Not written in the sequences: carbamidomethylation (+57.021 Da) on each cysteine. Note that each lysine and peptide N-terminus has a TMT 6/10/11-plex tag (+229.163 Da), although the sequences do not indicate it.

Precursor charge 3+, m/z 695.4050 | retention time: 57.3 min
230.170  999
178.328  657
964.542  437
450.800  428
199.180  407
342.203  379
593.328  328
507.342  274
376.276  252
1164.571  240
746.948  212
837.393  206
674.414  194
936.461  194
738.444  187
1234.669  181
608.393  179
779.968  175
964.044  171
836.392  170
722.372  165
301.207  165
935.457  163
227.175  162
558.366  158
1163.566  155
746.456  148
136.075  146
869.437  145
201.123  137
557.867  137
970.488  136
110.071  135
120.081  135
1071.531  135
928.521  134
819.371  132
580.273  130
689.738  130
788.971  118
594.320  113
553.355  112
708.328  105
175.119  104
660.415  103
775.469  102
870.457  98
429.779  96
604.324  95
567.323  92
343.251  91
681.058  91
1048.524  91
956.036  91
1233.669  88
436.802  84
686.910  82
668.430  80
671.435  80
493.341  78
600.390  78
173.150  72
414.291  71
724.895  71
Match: ALKEITTFEGCK (0.99)
Formula: C85[13C]12H161N18[15N]3O26S; Monoisotopic mass: 2083.1956 Da; Precursor error: -1.2 ppm; Matched intensity: 35%; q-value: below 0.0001; Protein: RNA-binding protein 28 (RBM28, Q9NW13); Species: Homo sapiens; Neutral mass: 2083.193 Da
Marked peaks: {"immonium F": 120.081, "whole tag": 230.170, "b1": 301.207, "y1": 376.276, "b2": 414.291, "b4++": 450.800, "b5++": 507.342, "b6++": 557.867, "b6++ isotope": 558.366, "y3": 593.328, "internal LKE": 600.390, "b7++": 608.393, "p-NH3+++": 689.738, "y4": 722.372, "y5": 869.437, "y6": 970.488, "y7": 1071.531}

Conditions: Taxonomy: Homo sapiens. Conditions of this sample: material: cultured cells. The peptides result from digestion with trypsin. MS/MS on Orbitrap Fusion Lumos, fragmentation by HCD.